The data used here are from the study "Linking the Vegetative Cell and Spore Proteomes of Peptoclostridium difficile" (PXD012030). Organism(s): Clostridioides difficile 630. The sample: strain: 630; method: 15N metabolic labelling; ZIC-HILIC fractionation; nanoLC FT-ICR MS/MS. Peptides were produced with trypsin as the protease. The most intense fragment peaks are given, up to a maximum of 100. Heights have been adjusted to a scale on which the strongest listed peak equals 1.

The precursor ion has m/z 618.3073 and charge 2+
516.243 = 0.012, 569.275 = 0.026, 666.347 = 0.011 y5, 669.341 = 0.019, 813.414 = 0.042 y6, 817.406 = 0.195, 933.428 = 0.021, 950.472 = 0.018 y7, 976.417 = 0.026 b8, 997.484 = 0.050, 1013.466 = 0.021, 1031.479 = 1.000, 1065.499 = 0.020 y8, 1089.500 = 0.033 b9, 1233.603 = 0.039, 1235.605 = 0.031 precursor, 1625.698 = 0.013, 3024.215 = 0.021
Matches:
#1 AVDHFNEYIK	90%
Mods: none | Monoisotopic mass: 1234.5982 Da | Share of listed intensity explained: 11% | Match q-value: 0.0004 | Stretches of unproven order: A1-V2, N6-Y8